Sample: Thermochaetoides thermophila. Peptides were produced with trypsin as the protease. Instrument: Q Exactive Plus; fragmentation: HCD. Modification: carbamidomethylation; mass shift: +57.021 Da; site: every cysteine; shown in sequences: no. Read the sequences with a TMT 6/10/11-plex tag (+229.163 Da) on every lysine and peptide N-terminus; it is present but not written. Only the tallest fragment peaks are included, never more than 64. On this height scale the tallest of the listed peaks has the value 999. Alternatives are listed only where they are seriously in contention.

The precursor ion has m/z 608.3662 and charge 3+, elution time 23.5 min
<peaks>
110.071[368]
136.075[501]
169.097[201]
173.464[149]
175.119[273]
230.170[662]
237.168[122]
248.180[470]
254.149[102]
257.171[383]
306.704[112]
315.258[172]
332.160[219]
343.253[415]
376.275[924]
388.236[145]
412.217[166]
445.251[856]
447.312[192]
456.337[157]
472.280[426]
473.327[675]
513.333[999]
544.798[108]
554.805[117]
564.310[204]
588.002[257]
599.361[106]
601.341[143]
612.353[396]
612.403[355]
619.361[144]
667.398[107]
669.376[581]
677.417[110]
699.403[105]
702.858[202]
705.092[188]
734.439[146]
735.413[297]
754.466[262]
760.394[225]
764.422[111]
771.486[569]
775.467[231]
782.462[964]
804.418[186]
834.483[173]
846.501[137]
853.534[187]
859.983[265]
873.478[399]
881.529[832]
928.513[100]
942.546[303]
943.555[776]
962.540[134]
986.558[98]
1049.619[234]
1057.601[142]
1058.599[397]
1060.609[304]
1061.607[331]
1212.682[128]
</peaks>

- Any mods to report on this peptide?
  Modifications to report: none.

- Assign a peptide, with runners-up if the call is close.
  1. LGPNGLVPAYVHK - firm, 99%

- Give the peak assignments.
  513.333 y2
376.275 y1
943.555 y6
230.170 intact tag
136.075 Y immonium
472.280 y6^2+
343.253 b1
257.171 y2^2+
110.071 H immonium
612.403 y3
775.467 y4
332.160 internal PAY
315.258 a1
388.236 y4^2+
846.501 y5
306.704 y3^2+

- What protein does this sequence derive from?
  Uncharacterized protein (CTHT_0013540, G0S1G7, Chaetomium thermophilum), residues 516 to 528.

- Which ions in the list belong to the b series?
  b1.